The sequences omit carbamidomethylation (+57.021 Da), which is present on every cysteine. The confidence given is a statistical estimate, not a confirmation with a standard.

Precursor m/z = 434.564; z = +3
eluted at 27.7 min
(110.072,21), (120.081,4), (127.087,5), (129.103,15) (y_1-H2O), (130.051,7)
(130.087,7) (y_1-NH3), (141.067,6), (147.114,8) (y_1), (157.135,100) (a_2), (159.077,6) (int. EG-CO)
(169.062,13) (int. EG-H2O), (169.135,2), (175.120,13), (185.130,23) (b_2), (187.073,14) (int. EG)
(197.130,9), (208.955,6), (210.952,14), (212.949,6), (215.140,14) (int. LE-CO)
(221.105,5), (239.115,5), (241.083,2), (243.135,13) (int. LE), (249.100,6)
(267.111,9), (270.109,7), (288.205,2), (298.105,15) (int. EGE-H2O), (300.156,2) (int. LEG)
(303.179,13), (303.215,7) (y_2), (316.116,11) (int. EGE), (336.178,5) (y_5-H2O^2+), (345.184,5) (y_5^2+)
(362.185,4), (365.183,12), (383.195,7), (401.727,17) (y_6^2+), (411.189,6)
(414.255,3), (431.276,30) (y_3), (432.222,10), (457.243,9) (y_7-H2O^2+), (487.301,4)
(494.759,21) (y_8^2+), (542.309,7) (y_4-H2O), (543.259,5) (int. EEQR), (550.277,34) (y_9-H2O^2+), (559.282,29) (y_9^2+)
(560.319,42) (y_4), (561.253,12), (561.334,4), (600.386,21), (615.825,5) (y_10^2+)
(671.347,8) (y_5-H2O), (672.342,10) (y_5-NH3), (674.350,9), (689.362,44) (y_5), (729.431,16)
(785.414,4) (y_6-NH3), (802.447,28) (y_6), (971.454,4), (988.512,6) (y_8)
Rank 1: ALEGELEEQRK - 99%
Modified residues: none
Theoretical neutral mass: 1300.6623 Da
Share of listed intensity explained: 69%
Bond coverage: 9 of 10
Measured neutral mass: 1300.670 Da
Residues whose order the peaks leave open: G4-E5

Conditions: organism=Homo sapiens. Fragmentation: HCD.